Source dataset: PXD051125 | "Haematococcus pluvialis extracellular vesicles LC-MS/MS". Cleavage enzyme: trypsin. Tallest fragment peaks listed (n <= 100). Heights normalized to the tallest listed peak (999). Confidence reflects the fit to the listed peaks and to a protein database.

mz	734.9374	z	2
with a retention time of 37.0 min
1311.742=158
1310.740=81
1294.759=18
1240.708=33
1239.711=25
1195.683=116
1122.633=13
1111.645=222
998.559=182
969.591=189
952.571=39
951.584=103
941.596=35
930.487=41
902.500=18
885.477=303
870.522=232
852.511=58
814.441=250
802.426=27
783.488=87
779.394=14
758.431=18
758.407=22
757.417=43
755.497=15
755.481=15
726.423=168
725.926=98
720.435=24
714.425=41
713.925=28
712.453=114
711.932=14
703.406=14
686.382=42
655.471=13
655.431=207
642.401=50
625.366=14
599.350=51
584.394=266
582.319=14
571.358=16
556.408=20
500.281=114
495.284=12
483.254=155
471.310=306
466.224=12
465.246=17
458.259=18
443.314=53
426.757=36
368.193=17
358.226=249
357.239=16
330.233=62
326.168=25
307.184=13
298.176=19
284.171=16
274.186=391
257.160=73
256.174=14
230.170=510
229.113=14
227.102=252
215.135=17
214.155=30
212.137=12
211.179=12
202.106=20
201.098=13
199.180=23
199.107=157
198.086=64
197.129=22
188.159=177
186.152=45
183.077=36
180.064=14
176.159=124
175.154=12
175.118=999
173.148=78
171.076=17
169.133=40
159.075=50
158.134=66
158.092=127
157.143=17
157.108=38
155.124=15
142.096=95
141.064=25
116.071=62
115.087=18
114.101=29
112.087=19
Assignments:
ion	m/z
imm R-NH3	112.087
internal AS-H2O	141.064
y1-H2O	157.108
y1-NH3	158.092
internal AS	159.075
internal VP-CO	169.133
y1	175.118
internal VP	197.129
internal PE-CO	199.107
internal PE	227.102
tag ion	230.170
y2-H2O	256.174
y2-NH3	257.160
y2	274.186
internal VPE	326.168
a1	330.233
b1	358.226
a2	443.314
b2	471.310
y4-NH3	483.254
y4	500.281
y5-NH3	582.319
b3	584.394
y5	599.350
b4	655.431
y6	686.382
b5	712.453
precursor-H2O(2+)	725.926
precursor-NH3(2+)	726.423
a6	755.497
y7	757.417
b6	783.488
y8	814.441
b7-H2O	852.511
b7	870.522
y9	885.477
a8	941.596
b8-H2O	951.584
b8-NH3	952.571
b8	969.591
y10	998.559
y11	1111.645
b10	1195.683
b11	1294.759
Best match: [TMT6plex]-QLLAGASVPEVR - very strong, 99%
Precursor mass error: -0.7 ppm; Share of listed intensity explained: 78%; Cleavages seen: 10 of 11; Observed mass: 1467.860 Da; Stretches of unproven order: P9-E10